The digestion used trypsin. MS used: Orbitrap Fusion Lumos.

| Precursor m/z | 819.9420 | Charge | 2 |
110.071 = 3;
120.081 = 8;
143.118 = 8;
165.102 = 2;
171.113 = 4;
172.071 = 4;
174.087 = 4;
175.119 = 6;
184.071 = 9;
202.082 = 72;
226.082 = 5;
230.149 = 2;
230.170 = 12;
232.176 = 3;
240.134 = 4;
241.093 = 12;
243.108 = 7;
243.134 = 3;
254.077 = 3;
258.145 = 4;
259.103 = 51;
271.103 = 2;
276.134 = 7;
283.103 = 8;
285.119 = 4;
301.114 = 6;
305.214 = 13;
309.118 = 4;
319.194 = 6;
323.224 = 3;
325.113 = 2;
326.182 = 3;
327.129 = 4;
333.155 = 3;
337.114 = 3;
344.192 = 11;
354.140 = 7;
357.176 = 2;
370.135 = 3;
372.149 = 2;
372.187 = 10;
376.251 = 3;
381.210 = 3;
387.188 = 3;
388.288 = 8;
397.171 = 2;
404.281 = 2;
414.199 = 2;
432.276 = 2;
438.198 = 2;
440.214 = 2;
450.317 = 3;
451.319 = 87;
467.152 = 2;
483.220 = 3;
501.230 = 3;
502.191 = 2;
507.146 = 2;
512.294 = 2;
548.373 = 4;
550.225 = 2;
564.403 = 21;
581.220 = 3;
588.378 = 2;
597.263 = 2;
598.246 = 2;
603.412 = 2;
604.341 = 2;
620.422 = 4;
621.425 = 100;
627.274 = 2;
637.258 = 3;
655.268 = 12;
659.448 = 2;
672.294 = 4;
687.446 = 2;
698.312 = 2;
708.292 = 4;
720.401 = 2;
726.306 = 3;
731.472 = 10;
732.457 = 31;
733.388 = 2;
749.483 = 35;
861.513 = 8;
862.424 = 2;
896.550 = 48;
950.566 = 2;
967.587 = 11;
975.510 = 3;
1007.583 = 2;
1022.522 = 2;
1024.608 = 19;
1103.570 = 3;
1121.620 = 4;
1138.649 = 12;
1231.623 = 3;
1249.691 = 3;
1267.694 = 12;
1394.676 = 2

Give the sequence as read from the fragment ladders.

With m/z 819.9420 and charge 2+, the precursor has a neutral mass of 1637.869 Da.

y ladder from the C-terminus, baseline water + proton = 19.018:
y1 451.319: +432.301 = K(+304.21)
y2 564.403: +113.084 = L/I
y3 621.425: +57.022 = G
y4 749.483: +128.058 = Q
y5 896.550: +147.067 = F
y6 967.587: +71.037 = A
y7 1024.608: +57.021 = G
y8 1138.649: +114.041 = N
y9 1267.694: +129.045 = E
From the end of the y ladder to the whole peptide (MH+): 371.18 = unidentified residues

b series read N-terminus first; origin at a proton (1.007):
b2 202.082: +201.075 = a gap consistent with N + S
b3 259.103: +57.021 = G
b4 372.187: +113.084 = L/I
b5 501.230: +129.043 = E
b7 672.294: +171.064 = a gap consistent with G + N

Sequence with mass gaps: <gap 201.075>GLENGAFQGLK[+304.2071]. Read L as L or I.

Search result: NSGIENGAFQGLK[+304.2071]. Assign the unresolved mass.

201.075 = NS (calculated 201.075)
The whole peptide comes to 1637.870 Da, against 1637.869 measured.

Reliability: firm
Peak identities:
ion	m/z
imm F	120.081
GI-CO internal	143.118
GI internal	171.113
NG internal	172.071
a2	174.087
b2-H2O	184.071
b2	202.082
SGI-H2O internal	240.134
b3-H2O	241.093
NGA internal	243.108
IE internal	243.134
SGI internal	258.145
b3	259.103
FQ internal	276.134
ENG-H2O internal	283.103
ENG internal	301.114
intact tag	305.214
FQG internal	333.155
a4	344.192
IEN internal	357.176
ENGA internal	372.149
b4	372.187
SGIE internal	387.188
GIEN internal	414.199
y1	451.319
b5-H2O	483.220
b5	501.230
y2	564.403
b6-H2O	597.263
b6-NH3	598.246
y3-H2O	603.412
y3	621.425
b7-NH3	655.268
b7	672.294
b8-NH3	726.306
y4-H2O	731.472
y4-NH3	732.457
y4	749.483
y5	896.550
y6-NH3	950.566
y6	967.587
y7-NH3	1007.583
y7	1024.608
y8-NH3	1121.620
y8	1138.649
y9-H2O	1249.691
y9	1267.694